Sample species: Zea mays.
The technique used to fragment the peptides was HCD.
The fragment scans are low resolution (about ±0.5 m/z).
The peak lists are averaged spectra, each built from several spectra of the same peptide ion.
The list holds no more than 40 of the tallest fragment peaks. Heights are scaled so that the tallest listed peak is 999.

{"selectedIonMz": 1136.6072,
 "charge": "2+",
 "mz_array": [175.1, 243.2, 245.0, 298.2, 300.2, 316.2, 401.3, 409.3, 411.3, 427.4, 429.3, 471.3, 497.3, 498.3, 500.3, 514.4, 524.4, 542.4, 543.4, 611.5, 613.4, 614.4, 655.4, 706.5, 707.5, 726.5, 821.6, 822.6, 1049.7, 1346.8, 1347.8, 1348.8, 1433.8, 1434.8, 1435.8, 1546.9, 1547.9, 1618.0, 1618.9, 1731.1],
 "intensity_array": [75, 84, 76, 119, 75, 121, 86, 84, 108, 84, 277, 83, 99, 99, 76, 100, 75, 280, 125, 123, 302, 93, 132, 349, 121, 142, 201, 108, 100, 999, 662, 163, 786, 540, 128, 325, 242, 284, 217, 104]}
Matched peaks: 175.1 [y1 +R], 401.3 [y3 +LL], 543.4 [y5 +AA], 706.5 [y6 +Y], 1049.7 [y9 +LDD], 1346.8 [y12 +PAE], 1433.8 [y13 +S], 1546.9 [y14 +L], 1618.0 [y15 +A], 1731.1 [y16 +L], 300.2 [b3 +IAD], 429.3 [b4 +E], 542.4 [b5 +L], 655.4 [b6 +L], 726.5 [b7 +A], 411.3 [b4-18], 524.4 [b5-18], 514.4 [a5], 821.6 [y7 or b8-18], 707.5 [y6 iso1], 1347.8 [y12 iso1], 1434.8 [y13 iso1], 1547.9 [y14 iso1], 1618.9 [y15 iso1]
Peptide call: IADELLALSPAELDDYAALLR
Chance of being right: 0.99
Modifications: none; Elemental formula: C102H166N24O34; Calculated monoisotopic mass: 2271.1998 Da; Share of listed intensity explained: 78%; Cleavages seen: 12 of 20; Order not fixed by the main ion series: I1-D3, P10-E12, L13-D15